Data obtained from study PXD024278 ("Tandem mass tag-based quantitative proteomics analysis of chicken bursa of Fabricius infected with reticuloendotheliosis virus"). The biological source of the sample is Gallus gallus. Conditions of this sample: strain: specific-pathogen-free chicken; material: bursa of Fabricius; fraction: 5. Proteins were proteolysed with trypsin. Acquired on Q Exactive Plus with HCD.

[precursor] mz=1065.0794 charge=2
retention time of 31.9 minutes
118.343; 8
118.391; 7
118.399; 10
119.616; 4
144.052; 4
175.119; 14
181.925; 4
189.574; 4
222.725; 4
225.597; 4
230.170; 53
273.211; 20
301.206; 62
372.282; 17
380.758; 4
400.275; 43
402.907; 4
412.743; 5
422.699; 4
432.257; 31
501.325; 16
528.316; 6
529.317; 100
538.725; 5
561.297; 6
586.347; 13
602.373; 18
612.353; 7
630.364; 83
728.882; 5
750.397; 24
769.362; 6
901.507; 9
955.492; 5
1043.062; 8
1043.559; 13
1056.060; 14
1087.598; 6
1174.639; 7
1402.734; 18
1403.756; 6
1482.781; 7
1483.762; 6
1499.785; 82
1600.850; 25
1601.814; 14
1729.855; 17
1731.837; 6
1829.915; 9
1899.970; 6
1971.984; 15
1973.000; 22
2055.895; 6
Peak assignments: 175.119 y1 | 432.257 y4 | 561.297 y5 | 901.507 y8 | 1087.598 y10 | 1174.639 y11 | 1402.734 y13 | 1499.785 y14 | 750.397 y14++ | 301.206 b1 | 400.275 b2 | 529.317 b3 | 630.364 b4 | 612.353 b4-H2O | 273.211 a1 | 372.282 a2 | 501.325 a3 | 602.373 a4 | 1056.060 parent-H2O++ | 230.170 tag ion
Interpretation: [TMT6plex]-AVETPPMSSVNLLEGLSR
Assignment confidence: firm
Modified residues: a TMT 6/10/11-plex tag on the N-terminus
Chemical formula: C89[13C]4H158N23[15N]O30S
Theoretical neutral mass: 2128.1401 Da
Error: +1.9 ppm
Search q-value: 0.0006
Organism: Gallus gallus
Observed mass: 2128.144 Da
Residues the ladder does not order: P6-M7, S9-V10, N11-L13, G15-S17